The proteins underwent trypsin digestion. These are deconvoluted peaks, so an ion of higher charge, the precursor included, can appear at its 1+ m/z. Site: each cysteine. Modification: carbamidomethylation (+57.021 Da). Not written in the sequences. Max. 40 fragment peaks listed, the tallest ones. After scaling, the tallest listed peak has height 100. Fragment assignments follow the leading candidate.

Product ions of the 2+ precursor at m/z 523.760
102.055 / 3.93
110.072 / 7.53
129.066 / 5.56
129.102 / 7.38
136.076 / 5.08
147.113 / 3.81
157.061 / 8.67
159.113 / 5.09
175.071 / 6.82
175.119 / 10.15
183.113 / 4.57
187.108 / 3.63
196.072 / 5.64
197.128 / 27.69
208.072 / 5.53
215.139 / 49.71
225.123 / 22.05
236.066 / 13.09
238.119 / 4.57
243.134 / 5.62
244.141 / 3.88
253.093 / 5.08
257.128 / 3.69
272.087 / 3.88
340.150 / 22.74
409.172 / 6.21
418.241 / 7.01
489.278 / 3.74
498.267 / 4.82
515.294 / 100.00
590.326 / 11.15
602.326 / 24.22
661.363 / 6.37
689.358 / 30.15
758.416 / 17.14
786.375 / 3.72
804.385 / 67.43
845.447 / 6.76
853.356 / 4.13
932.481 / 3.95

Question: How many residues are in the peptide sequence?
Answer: A total of 10 residues.

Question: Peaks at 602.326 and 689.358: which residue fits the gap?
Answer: The difference is 87.032, which corresponds to serine (S), residue mass 87.032.

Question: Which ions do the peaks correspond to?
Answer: 515.294 (y5), 804.385 (y8), 215.139 (a2), 689.358 (y7), 602.326 (y6), 340.150 (b3-H2O), 225.123 (b2-H2O), 175.119 (y1), 157.061 (int(SS-H2O)), 418.241 (y4), 175.071 (int(SS)), 243.134 (b2), 159.113 (int(SV-CO)), 498.267 (y5-NH3), 102.055 (a1), 786.375 (y8-H2O), 187.108 (int(SV))

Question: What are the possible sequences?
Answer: EIDSSPGSVR
ID confidence: 0.99